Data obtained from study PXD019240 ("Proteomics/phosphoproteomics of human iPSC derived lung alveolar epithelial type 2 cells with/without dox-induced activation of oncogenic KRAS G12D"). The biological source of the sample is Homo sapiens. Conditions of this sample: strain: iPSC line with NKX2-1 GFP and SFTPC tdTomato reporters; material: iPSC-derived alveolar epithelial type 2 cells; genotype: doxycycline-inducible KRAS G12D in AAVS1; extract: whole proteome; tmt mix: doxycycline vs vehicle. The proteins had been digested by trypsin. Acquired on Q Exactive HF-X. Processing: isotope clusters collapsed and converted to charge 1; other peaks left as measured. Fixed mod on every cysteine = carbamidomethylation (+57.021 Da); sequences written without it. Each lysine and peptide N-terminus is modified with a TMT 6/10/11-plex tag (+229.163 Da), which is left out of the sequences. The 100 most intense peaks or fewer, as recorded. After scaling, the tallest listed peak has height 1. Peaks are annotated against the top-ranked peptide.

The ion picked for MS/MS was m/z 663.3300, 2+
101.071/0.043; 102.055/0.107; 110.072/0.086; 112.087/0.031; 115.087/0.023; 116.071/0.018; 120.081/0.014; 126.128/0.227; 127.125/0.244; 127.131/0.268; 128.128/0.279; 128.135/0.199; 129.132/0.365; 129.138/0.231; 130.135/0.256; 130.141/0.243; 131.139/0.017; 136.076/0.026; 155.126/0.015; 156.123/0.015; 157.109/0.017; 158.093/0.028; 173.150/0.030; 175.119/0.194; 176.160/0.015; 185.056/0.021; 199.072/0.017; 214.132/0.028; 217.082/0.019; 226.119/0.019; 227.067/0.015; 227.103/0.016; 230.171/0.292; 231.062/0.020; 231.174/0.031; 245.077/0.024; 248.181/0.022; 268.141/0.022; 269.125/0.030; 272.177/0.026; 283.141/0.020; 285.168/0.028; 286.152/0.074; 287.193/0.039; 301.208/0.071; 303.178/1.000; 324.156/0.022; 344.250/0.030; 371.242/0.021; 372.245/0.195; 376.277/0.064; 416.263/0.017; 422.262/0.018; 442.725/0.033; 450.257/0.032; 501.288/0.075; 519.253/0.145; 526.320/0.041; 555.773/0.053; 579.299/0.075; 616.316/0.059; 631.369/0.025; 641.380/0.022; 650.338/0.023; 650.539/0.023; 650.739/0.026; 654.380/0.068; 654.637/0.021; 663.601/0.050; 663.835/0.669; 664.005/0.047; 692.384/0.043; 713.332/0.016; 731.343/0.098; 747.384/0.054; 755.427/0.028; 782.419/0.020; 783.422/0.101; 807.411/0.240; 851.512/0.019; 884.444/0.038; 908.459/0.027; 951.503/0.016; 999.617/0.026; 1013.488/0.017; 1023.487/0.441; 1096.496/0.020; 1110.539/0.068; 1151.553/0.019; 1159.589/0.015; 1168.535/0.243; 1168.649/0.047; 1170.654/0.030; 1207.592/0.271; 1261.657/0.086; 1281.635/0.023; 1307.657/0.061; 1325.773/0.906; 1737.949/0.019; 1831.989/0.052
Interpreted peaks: 175.119 is y1 +R, 303.178 is y2 +Q, 519.253 is y4 +TD, 287.193 is b1 +G, 450.257 is b2 +Y, 579.299 is b3 +E, 692.384 is b4 +L, 807.411 is b5 +D, 908.459 is b6 +T, 1023.487 is b7 +D, 1151.553 is b8 +Q, 157.109 is y1-H2O, 158.093 is y1-NH3, 285.168 is y2-H2O, 286.152 is y2-NH3, 422.262 is a2, 101.071 is imm(Q), 102.055 is imm(E), 112.087 is imm(R-NH3), 136.076 is imm(Y), 230.171 is cleaved tag, 126.128 is reporter, 127.125 is reporter, 127.131 is reporter, 128.128 is reporter, 128.135 is reporter, 129.132 is reporter, 129.138 is reporter, 130.135 is reporter, 130.141 is reporter, 131.139 is reporter, 231.174 is cleaved tag M+1
Proposed peptide: GYELDTDQR
P(correct): 99%
PTMs: only the fixed ones; Elemental formula: C53[13C]4H89N14[15N]O21; Theoretical neutral mass: 1324.6462 Da; Precursor mass error: -0.6 ppm; Share of listed intensity explained: 54%; From protein: Multiple epidermal growth factor-like domains protein 6 (MEGF6, O75095); Protein positions: 360-368; Species: Homo sapiens; Precursor neutral mass: 1324.645 Da; Order taken from the database: none